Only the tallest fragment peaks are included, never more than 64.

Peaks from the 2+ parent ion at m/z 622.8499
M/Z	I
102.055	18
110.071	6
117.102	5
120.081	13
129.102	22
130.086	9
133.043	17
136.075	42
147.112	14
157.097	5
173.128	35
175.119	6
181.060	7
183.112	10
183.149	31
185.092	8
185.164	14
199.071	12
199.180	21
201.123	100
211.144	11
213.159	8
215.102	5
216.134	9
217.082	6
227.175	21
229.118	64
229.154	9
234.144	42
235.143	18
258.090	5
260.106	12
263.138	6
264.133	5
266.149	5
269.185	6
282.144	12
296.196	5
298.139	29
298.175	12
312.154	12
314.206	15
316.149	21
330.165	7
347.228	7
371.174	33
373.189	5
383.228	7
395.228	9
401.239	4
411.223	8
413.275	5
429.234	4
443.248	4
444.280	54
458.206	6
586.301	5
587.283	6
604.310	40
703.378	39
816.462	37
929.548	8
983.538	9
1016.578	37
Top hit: VESLLVC[Carbamidomethyl]PISK
Reliability: secure
Not ruled out: none close
Error: +0.5 ppm
Backbone bonds with an ion: 9 of 10
Observed mass: 1243.685 Da
Peaks accounted for:
147.112: y1 +K
234.144: y2 +S
347.228: y3 +I
444.280: y4 +P
604.310: y5 +C[Carbamidomethyl]
703.378: y6 +V
816.462: y7 +L
929.548: y8 +L
1016.578: y9 +S
229.118: b2 +VE
316.149: b3 +S
429.234: b4 +L
129.102: y1-18
130.086: y1-17
216.134: y2-18
586.301: y5-18
587.283: y5-17
298.139: b3-18
411.223: b4-18
201.123: a2
401.239: a4
183.149: internal-PI-28
185.164: internal-LV-28
199.071: internal-ES-18
199.180: internal-LL-28
211.144: internal-PI
213.159: internal-LV
217.082: internal-ES
227.175: internal-LL
258.090: internal-C[Carbamidomethyl]P
260.106: internal-VC[Carbamidomethyl]
296.196: internal-SLL-18
298.175: internal-PIS
312.154: internal-ESL-18
314.206: internal-SLL
330.165: internal-ESL
371.174: internal-C[Carbamidomethyl]PI
373.189: internal-LVC[Carbamidomethyl]
413.275: internal-SLLV
443.248: internal-ESLL
458.206: internal-C[Carbamidomethyl]PIS
102.055: imm. E
133.043: imm. C(cam)

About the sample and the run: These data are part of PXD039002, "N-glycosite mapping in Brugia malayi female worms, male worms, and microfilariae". The material is from Brugia malayi. Experimental condition: material: microfilariae; time: microfilariae; treatment: PNGase F deglycosylation in 18O water; extract: total tryptic peptides (no enrichment). Protein cleavage by trypsin. MS instrument: Q Exactive | fragmentation: HCD.